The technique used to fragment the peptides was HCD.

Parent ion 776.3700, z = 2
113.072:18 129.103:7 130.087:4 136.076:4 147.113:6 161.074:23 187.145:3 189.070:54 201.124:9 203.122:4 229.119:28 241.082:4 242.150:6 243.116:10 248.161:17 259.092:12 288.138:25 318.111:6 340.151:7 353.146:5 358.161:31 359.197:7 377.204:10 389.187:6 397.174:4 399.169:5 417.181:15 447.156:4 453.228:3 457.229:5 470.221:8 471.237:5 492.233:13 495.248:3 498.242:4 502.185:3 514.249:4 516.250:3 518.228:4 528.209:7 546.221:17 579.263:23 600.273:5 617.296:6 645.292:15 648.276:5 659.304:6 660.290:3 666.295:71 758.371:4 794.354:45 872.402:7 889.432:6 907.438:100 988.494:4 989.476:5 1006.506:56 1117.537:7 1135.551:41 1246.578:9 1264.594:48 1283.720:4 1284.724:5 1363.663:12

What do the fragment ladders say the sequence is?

For precursor m/z 776.3700 and charge 2+: neutral mass 1550.725 Da.

y series, C-terminal end first, starting from the mass of water plus a proton (19.018):
y1 147.113: +128.095 = K
y2 248.161: +101.048 = T
y3 377.204: +129.043 = E
y4 492.233: +115.029 = D
y5 579.263: +87.030 = S
y6 666.295: +87.032 = S
y7 794.354: +128.059 = Q
y8 907.438: +113.084 = L/I
y9 1006.506: +99.068 = V
y10 1135.551: +129.045 = E
y11 1264.594: +129.043 = E
y12 1363.663: +99.069 = V
From the final y ion to the full peptide (MH+): 188.07 = a gap, perhaps G + M, or S + T

In the b series, reading runs from the N-terminus and begins at a proton (1.007):
b2 189.070: +188.063 = a gap, perhaps G + M, or S + T
b3 288.138: +99.068 = V
b4 417.181: +129.043 = E
b5 546.221: +129.040 = E
b6 645.292: +99.071 = V
b7 758.371: +113.079 = L/I

Putting the steps together: [gap 188.063]VEEVLQSSDETK. This is not a full sequence. Read L as L or I.

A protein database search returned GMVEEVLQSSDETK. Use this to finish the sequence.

188.063: GM, 188.062 by calculation
The whole peptide comes to 1550.713 Da, against 1550.725 measured.

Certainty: firm, 99%
Ions assigned: 147.11 (y1), 248.16 (y2), 377.20 (y3), 492.23 (y4), 579.26 (y5), 666.30 (y6), 794.35 (y7), 907.44 (y8), 1006.51 (y9), 1135.55 (y10), 1264.59 (y11), 1363.66 (y12), 189.07 (b2), 288.14 (b3), 417.18 (b4), 546.22 (b5), 645.29 (b6), 758.37 (b7), 129.10 (y1-18), 130.09 (y1-17), 359.20 (y3-18), 889.43 (y8-18), 988.49 (y9-18), 989.48 (y9-17), 495.25 (y9-17^2+), 1117.54 (y10-18), 1246.58 (y11-18), 399.17 (b4-18), 528.21 (b5-18), 161.07 (a2), 389.19 (a4), 518.23 (a5), 617.30 (a6), 201.12 (internal-VE-28), 229.12 (internal-VE), 241.08 (internal-EE-18), 242.15 (internal-LQ), 259.09 (internal-EE), 340.15 (internal-VEE-18), 358.16 (internal-VEE), 457.23 (internal-VEEV)